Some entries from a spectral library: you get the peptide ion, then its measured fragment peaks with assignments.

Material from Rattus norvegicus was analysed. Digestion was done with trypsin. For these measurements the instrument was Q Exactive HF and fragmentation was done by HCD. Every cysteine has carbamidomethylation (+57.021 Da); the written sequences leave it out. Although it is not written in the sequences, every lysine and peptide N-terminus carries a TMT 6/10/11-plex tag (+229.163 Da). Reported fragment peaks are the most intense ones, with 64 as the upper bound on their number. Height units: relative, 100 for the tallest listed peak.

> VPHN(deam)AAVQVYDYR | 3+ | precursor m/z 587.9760
	100.11 / 8.2
	101.07 / 6.6 (imm Q)
	104.05 / 5.9
	110.07 / 100.0 (imm H)
	120.08 / 10.0
	136.08 / 19.6 (imm Y)
	158.09 / 5.9 (y1-NH3)
	175.12 / 32.4 (y1)
	216.79 / 9.1
	217.85 / 7.9
	217.87 / 16.1
	230.17 / 51.0 (intact tag)
	248.18 / 42.0
	268.18 / 14.6
	282.18 / 21.9 (b3 2+)
	315.26 / 6.9
	329.24 / 14.5 (b1)
	338.18 / 59.7 (y2)
	339.69 / 68.5 (b4 2+)
	343.25 / 18.0
	354.23 / 9.9
	354.73 / 11.5
	361.22 / 5.8
	375.21 / 67.2 (b5 2+)
	376.28 / 48.7
	410.73 / 48.5 (b6 2+)
	426.29 / 5.9 (b2)
	456.34 / 35.8
	460.27 / 7.7 (b7 2+)
	505.32 / 19.2
	519.27 / 8.1
	524.29 / 6.1 (b8 2+)
	525.36 / 5.6
	545.32 / 5.9
	554.31 / 7.0
	555.30 / 31.2
	566.01 / 8.8
	570.38 / 23.0
	609.00 / 10.7
	616.27 / 11.5 (y4)
	618.41 / 8.0
	645.36 / 12.2
	654.69 / 12.4
	678.38 / 7.3 (b4)
	682.40 / 7.7
	715.34 / 15.3 (y5)
	733.43 / 9.6
	773.74 / 7.4
	789.41 / 7.2
	803.40 / 5.9
	816.49 / 10.6
	820.45 / 8.1 (b6)
	826.38 / 7.8 (y6-NH3)
	841.43 / 5.9
	843.40 / 19.8 (y6)
	844.43 / 9.3
	862.48 / 8.1
	889.44 / 5.9
	890.45 / 8.0
	907.47 / 5.7
	942.47 / 18.8 (y7)
	954.45 / 5.6
	1013.52 / 10.6 (y8)
	1084.55 / 6.6 (y9)
How sure: very high

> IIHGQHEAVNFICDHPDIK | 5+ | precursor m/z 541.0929
	102.06 / 8.7 (imm E)
	110.07 / 42.7 (imm H)
	120.08 / 33.0 (imm F)
	136.08 / 3.8
	156.08 / 3.2
	175.12 / 3.7
	213.12 / 3.7
	216.96 / 10.4
	216.99 / 3.2
	230.17 / 10.5 (intact tag)
	233.16 / 3.4
	234.12 / 3.4
	248.18 / 4.9
	267.11 / 3.7 (int. HE)
	343.25 / 3.2 (b1)
	348.87 / 10.7 (b7 3+)
	351.22 / 4.3 (y4 2+)
	372.54 / 12.5 (b8 3+)
	376.28 / 19.1 (y1)
	395.11 / 3.1
	396.23 / 5.1
	413.13 / 7.3 (int. CDH)
	419.75 / 6.3 (y5 2+)
	433.30 / 7.0
	443.58 / 3.0 (b10 3+)
	443.91 / 4.4 (b10 3+ isotope)
	444.28 / 12.1
	456.33 / 5.0 (b2)
	458.27 / 14.5 (b6 2+)
	476.24 / 3.1
	477.32 / 4.3
	477.59 / 3.0
	483.33 / 100.0
	489.35 / 13.6
	489.66 / 7.0
	490.36 / 3.7
	508.80 / 3.8
	509.98 / 3.5
	515.29 / 3.8
	522.79 / 24.1 (b7 2+)
	544.31 / 3.6
	548.28 / 3.2 (y7-H2O 2+)
	557.28 / 31.1 (y7 2+)
	558.31 / 41.7 (b8 2+)
	593.84 / 3.9
	604.38 / 5.1
	607.85 / 12.5 (b9 2+)
	608.84 / 3.2
	613.83 / 19.2 (y8 2+)
	636.36 / 3.4
	645.91 / 4.7
	664.87 / 25.7 (b10 2+)
	687.36 / 7.9 (y9 2+)
	701.44 / 38.4 (y4)
	717.35 / 3.2
	732.42 / 3.1
	732.93 / 3.3
	738.41 / 5.8 (b11 2+)
	738.90 / 4.0
	744.39 / 8.1 (y10 2+)
	744.88 / 6.5
	778.48 / 7.7 (b5)
	816.42 / 3.1
	945.47 / 7.4
How sure: very high

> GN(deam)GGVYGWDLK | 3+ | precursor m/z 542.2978
	101.07 / 12.4
	102.06 / 5.9
	110.07 / 17.4
	120.08 / 46.1
	132.08 / 12.5
	136.08 / 93.4 (imm Y)
	159.09 / 82.7 (imm W)
	170.06 / 7.7
	175.12 / 26.0
	184.10 / 8.3
	187.09 / 9.0
	201.12 / 7.1
	216.11 / 14.8 (int. GW-CO)
	216.97 / 6.2
	218.18 / 6.4
	230.17 / 39.6 (intact tag)
	244.11 / 13.7 (int. GW)
	248.18 / 9.2
	285.09 / 9.6
	333.19 / 7.1
	342.13 / 11.6
	359.14 / 6.1 (int. GWD)
	376.28 / 100.0 (y1)
	402.22 / 35.1 (b2)
	432.23 / 14.6
	433.30 / 11.7
	489.36 / 73.9 (y2)
	506.80 / 6.7
	516.26 / 25.8 (b4)
	517.33 / 7.9
	519.27 / 16.7
	537.28 / 7.9
	545.31 / 36.3
	546.30 / 8.1 (y7-H2O 2+)
	546.38 / 5.9
	563.34 / 18.5
	587.33 / 31.0 (a5)
	604.39 / 79.1 (y3)
	615.33 / 76.7 (b5)
	620.32 / 9.8
	629.39 / 14.2
	644.38 / 16.8
	647.32 / 8.5
	669.45 / 6.5
	684.32 / 6.1
	701.44 / 11.8
	703.43 / 6.2
	713.42 / 13.9
	731.43 / 22.1
	733.40 / 9.1
	750.40 / 9.2 (a6)
	772.45 / 5.9
	778.39 / 26.1 (b6)
	790.47 / 11.4 (y4)
	797.40 / 7.0
	811.48 / 7.1
	829.47 / 9.0 (y5-H2O)
	830.49 / 10.7
	835.42 / 42.6 (b7)
	847.49 / 15.4 (y5)
	851.42 / 14.8
	928.58 / 7.9
	970.51 / 8.2
	979.47 / 6.4
How sure: very high